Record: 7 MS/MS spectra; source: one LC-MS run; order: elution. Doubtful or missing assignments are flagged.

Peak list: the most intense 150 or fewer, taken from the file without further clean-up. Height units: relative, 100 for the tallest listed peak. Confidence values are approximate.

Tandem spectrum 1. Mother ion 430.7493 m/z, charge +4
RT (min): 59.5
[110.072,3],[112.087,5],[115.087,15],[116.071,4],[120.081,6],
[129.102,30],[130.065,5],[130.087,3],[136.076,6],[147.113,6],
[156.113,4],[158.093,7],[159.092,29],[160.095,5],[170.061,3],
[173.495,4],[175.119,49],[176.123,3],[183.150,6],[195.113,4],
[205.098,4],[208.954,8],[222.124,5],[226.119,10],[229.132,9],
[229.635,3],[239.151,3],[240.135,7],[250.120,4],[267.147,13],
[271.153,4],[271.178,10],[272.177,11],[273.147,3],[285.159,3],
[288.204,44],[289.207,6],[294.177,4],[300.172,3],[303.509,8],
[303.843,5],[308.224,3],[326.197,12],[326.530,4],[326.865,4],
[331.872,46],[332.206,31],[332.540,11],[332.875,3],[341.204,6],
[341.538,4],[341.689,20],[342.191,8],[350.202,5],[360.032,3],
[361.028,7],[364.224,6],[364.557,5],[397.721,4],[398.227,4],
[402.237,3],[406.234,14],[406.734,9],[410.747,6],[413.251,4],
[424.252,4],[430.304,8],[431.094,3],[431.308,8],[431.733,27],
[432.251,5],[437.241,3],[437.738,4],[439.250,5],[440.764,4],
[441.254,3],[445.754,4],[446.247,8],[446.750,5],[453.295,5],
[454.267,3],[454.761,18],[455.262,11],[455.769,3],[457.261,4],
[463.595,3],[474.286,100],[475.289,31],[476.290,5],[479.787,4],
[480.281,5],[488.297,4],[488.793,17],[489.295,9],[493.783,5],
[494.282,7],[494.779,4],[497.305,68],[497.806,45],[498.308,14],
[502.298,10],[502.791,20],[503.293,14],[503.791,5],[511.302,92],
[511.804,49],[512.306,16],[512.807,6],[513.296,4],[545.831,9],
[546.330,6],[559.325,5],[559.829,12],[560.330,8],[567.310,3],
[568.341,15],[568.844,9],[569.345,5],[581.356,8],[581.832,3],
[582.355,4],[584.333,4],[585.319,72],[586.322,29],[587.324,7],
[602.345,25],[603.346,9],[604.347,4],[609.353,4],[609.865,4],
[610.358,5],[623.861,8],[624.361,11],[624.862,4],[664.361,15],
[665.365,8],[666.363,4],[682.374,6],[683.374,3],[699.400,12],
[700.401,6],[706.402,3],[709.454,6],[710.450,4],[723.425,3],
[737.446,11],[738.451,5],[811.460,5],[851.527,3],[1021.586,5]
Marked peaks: 175.119 (y1 +R); 288.204 (y2 +I); 474.286 (y3 +W); 602.345 (y4 +Q); 699.400 (y5 +P); 350.202 (y5 2+); 285.159 (b2 +[+27.9949]-KQ); 413.251 (b3 +K); 811.460 (b6 +QNR); 406.234 (b6 2+); 271.153 (b6 3+); 454.761 (b7 2+ +P); 303.509 (b7 3+); 1021.586 (b8 +I); 511.302 (b8 2+); 341.204 (b8 3+); 559.829 (b9 2+ +P); 623.861 (b10 2+ +Q); 158.093 (y1-NH3); 271.178 (y2-NH3); 457.261 (y3-NH3); 229.132 (y3-NH3 2+); 584.333 (y4-H2O); 585.319 (y4-NH3); 682.374 (y5-NH3); 341.689 (y5-NH3 2+); 581.832 (y9-NH3 2+); 267.147 (b2-H2O); 397.721 (b6-NH3 2+); 445.754 (b7-H2O 2+); 446.247 (b7-NH3 2+); 502.298 (b8-H2O 2+); 502.791 (b8-NH3 2+); 129.102 (a1); 226.119 (PQ internal); 272.177 (WI-CO internal); 300.172 (WI internal); 112.087 (imm(R-NH3)); 159.092 (imm(W)); 160.095 (imm(W) isotope); 176.123 (y1 isotope); 229.635 (y3-NH3 2+ isotope); 289.207 (y2 isotope); 303.843 (b7 3+ isotope); 341.538 (b8 3+ isotope); 342.191 (y5-NH3 2+ isotope); 406.734 (b6 2+ isotope); 446.750 (b7-NH3 2+ isotope); 455.262 (b7 2+ isotope); 475.289 (y3 isotope); 476.290 (y3 2nd isotope); 503.293 (b8-NH3 2+ isotope); 503.791 (b8-NH3 2+ 2nd isotope); 511.804 (b8 2+ isotope); 512.306 (b8 2+ 2nd isotope); 512.807 (b8 2+ 3rd isotope); 560.330 (b9 2+ isotope); 586.322 (y4-NH3 isotope); 587.324 (y4-NH3 2nd isotope); 603.346 (y4 isotope); 604.347 (y4 2nd isotope); 624.361 (b10 2+ isotope); 624.862 (b10 2+ 2nd isotope); 683.374 (y5-NH3 isotope); 700.401 (y5 isotope)
Possible peptides:
1) [+27.9949]-KQKQNRPIPQWIR: 50%
2) KQK[+27.9949]QNRPIPQWIR: 15%

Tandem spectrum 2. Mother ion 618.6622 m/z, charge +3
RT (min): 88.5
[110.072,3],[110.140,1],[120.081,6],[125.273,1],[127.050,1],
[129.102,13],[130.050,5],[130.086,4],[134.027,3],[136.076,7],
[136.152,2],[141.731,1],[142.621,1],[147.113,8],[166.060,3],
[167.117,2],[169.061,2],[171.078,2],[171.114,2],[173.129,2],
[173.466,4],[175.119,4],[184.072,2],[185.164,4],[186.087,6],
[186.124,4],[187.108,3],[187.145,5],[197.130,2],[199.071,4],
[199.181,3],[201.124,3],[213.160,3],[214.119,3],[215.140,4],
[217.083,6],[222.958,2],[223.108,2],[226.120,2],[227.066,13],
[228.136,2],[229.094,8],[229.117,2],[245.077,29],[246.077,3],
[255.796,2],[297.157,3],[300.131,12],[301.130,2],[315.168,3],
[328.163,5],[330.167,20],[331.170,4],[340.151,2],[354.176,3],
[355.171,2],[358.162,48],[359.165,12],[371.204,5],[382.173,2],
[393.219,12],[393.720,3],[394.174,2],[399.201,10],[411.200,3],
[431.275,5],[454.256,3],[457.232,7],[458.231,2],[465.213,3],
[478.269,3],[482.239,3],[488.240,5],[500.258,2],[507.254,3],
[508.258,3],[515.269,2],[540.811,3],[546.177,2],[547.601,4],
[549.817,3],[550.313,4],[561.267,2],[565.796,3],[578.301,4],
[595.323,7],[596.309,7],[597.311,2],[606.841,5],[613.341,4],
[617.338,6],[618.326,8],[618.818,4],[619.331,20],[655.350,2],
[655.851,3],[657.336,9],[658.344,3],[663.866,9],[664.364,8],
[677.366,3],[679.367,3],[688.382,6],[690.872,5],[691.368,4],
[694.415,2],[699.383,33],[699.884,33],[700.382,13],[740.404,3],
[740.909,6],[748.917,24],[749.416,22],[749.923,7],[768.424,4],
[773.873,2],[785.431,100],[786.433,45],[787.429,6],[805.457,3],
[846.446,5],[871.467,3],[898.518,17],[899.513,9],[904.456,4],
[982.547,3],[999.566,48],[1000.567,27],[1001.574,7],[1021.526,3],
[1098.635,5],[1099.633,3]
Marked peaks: 147.113 (y1 +K); 431.275 (y3 +QR); 688.382 (y6 +AGE); 785.431 (y7 +P); 393.219 (y7 2+); 898.518 (y8 +L); 999.566 (y9 +T); 1098.635 (y10 +V); 549.817 (y10 2+); 606.841 (y11 2+ +N); 663.866 (y12 2+ +N); 699.383 (y13 2+ +A); 748.917 (y14 2+ +V); 805.457 (y15 2+ +L); 245.077 (b2 +[+27.9949]-SE); 358.162 (b3 +L); 457.232 (b4 +V); 129.102 (y1-H2O); 130.086 (y1-NH3); 982.547 (y9-NH3); 540.811 (y10-H2O 2+); 655.350 (y12-NH3 2+); 690.872 (y13-NH3 2+); 740.404 (y14-NH3 2+); 227.066 (b2-H2O); 340.151 (b3-H2O); 217.083 (a2); 330.167 (a3); 171.114 (VA internal); 173.129 (VT-CO internal); 185.164 (LV-CO internal); 186.087 (AN internal); 186.124 (NV-CO internal); 187.145 (TL-CO internal); 197.130 (TL-H2O internal); 201.124 (VT internal); 213.160 (LV internal); 214.119 (NV internal); 215.140 (TL internal); 226.120 (PAG internal); 229.094 (NN internal); 297.157 (NVT-H2O internal); 300.131 (ANN internal); 315.168 (NVT internal); 328.163 (NNV internal); 399.201 (VANN internal); 331.170 (a3 isotope); 359.165 (b3 isotope); 393.720 (y7 2+ isotope); 655.851 (y12-NH3 2+ isotope); 664.364 (y12 2+ isotope); 691.368 (y13-NH3 2+ isotope); 699.884 (y13 2+ isotope); 700.382 (y13 2+ 2nd isotope); 749.416 (y14 2+ isotope); 749.923 (y14 2+ 2nd isotope); 786.433 (y7 isotope); 899.513 (y8 isotope); 1000.567 (y9 isotope); 1001.574 (y9 2nd isotope); 1099.633 (y10 isotope)
Possible peptides:
1) [+27.9949]-SELVANNVTLPAGEQRK: 85%
Molecular formula: C78H132N24O28

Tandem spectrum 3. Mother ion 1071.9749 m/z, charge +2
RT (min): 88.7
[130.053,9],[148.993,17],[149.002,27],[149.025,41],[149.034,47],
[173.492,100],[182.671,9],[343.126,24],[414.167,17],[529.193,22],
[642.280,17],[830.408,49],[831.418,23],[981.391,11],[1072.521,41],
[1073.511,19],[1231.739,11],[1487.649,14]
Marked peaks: 830.408 (y9); 343.126 (b3 +[+27.9949]-GQE); 414.167 (b4 +A); 529.193 (b5 +D); 642.280 (b6 +L); 831.418 (y9 isotope)
Possible peptides:
1) [+27.9949]-GQEADLEAGGEEVPEANGSAGK: 40%

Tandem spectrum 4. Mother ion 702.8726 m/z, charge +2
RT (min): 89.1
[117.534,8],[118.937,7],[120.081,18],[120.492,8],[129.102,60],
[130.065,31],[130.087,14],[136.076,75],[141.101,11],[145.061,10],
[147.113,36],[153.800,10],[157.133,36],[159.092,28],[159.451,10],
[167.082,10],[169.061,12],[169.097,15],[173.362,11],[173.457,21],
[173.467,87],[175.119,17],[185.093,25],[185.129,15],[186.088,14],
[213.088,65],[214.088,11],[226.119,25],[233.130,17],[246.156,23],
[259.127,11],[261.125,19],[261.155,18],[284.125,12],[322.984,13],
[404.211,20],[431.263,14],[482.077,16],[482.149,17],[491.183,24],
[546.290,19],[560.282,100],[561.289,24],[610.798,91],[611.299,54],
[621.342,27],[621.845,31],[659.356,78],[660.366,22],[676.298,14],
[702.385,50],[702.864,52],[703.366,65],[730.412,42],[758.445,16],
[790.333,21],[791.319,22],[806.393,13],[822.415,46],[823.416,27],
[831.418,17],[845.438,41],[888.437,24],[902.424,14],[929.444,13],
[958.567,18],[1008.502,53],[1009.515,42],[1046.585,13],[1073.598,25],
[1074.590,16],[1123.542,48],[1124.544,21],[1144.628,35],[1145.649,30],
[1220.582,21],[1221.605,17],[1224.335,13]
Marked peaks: 147.113 (y1 +K); 404.211 (y4 +GAE); 758.445 (y7 +QIL); 958.567 (y9 +TV); 1073.598 (y10 +S[+27.9949]); 1144.628 (y11 +A); 621.342 (y12 2+ +P); 261.125 (b2 +YP); 888.437 (b8); 129.102 (y1-H2O); 130.087 (y1-NH3); 259.127 (y2-NH3); 233.130 (a2); 136.076 (imm(Y)); 621.845 (y12 2+ isotope)
Possible peptides:
1) YPAS[+27.9949]TVQILGAEK: 90%
Molecular formula: C63H101N15O21

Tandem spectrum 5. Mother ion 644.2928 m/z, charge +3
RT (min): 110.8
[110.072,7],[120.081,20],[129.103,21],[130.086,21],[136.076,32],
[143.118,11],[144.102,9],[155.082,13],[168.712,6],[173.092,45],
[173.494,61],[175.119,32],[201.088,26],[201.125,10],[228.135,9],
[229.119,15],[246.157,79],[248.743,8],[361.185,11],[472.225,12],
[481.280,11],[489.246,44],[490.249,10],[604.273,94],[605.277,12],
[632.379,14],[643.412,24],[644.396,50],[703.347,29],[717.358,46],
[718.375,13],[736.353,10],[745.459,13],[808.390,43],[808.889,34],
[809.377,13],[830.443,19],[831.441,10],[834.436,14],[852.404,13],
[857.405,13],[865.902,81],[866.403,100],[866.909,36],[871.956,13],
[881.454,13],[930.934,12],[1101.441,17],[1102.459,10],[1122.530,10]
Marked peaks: 175.119 (y1 +R); 246.157 (y2 +A); 361.185 (y3 +D); 489.246 (y4 +Q); 604.273 (y5 +D); 717.358 (y6 +I); 830.443 (y7 +L); 736.353 (y12 2+); 808.390 (y14 2+ +GS); 865.902 (y15 2+ +D); 201.088 (b2 +AE); 1101.441 (b10); 472.225 (y4-NH3); 173.092 (a2); 201.125 (ID-CO internal); 229.119 (ID internal); 136.076 (imm(Y)); 490.249 (y4 isotope); 605.277 (y5 isotope); 808.889 (y14 2+ isotope); 831.441 (y7 isotope); 866.403 (y15 2+ isotope); 866.909 (y15 2+ 2nd isotope)
Possible peptides:
1) AEDGSVIDYELIDQDAR with a sodium ion in place of a proton (+21.982 Da) (unlocalised): 90%

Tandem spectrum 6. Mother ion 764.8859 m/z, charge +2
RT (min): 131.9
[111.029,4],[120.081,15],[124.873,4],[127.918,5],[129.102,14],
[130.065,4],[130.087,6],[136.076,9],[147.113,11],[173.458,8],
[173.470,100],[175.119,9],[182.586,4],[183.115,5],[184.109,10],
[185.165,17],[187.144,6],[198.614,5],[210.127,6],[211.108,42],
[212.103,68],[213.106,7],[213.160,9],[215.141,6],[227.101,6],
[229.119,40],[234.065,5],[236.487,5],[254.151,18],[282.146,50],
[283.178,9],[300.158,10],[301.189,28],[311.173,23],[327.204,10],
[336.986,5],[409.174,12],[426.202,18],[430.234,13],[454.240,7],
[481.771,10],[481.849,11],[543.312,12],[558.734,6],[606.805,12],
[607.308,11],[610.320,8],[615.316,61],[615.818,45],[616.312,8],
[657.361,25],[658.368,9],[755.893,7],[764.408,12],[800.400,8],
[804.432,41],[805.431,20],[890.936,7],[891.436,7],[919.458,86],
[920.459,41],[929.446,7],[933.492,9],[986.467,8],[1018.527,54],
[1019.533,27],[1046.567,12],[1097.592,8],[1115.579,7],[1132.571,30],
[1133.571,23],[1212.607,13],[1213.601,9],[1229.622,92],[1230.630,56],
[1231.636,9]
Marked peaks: 147.113 (y1 +K); 301.189 (y3 +GP); 430.234 (y4 +E); 543.312 (y5 +L); 657.361 (y6 +N); 804.432 (y7 +F); 919.458 (y8 +D); 1018.527 (y9 +V); 1132.571 (y10 +N); 1229.622 (y11 +P); 615.316 (y11 2+); 229.119 (b2 +[+27.9949]-IS); 300.158 (b3 +A); 610.320 (b6 +PNV); 986.467 (b9 +DFN); 129.102 (y1-H2O); 130.087 (y1-NH3); 283.178 (y3-H2O); 1212.607 (y11-NH3); 606.805 (y11-NH3 2+); 211.108 (b2-H2O); 282.146 (b3-H2O); 755.893 (prec-H2O 2+); 184.109 (PN-CO internal); 212.103 (PN internal); 311.173 (PNV internal); 426.202 (PNVD internal); 120.081 (imm(F)); 213.106 (PN internal isotope); 607.308 (y11-NH3 2+ isotope); 615.818 (y11 2+ isotope); 658.368 (y6 isotope); 805.431 (y7 isotope); 920.459 (y8 isotope); 1019.533 (y9 isotope); 1133.571 (y10 isotope); 1213.601 (y11-NH3 isotope); 1230.630 (y11 isotope); 1231.636 (y11 2nd isotope)
Possible peptides:
1) [+27.9949]-ISAPNVDFNLEGPK: 75%
2) IS[+27.9949]APNVDFNLEGPK: 15%

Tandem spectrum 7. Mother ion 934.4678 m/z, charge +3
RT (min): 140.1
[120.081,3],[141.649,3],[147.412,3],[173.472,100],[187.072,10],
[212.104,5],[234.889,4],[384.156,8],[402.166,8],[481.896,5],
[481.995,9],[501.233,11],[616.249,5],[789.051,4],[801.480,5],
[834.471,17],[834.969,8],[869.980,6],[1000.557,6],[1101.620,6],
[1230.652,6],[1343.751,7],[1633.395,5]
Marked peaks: 801.480 (y7); 1101.620 (y9 +NK[+58.0055]); 1230.652 (y10 +E); 1343.751 (y11 +L); 834.471 (y14 2+ +PNI); 869.980 (y15 2+ +A); 1000.557 (y18 2+ +GGF); 187.072 (b2 +DA); 402.166 (b4 +TN); 501.233 (b5 +V); 384.156 (b4-H2O); 120.081 (imm(F)); 834.969 (y14 2+ isotope)
Possible peptides:
1) DATNVGDEGGFAPNILENK[+58.0055]EGLELLK: 35%

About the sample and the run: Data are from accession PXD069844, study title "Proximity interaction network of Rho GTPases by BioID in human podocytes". The sample originates from Homo sapiens. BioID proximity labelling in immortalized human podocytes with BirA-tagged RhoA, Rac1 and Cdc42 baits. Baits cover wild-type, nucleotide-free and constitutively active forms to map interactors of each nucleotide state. Conditions of this sample: material: immortalized podocytes, streptavidin pulldown; treatment: BioID bait Cdc42; genotype: wild type. Peptides were generated by digestion with trypsin. Data acquired on Orbitrap Fusion.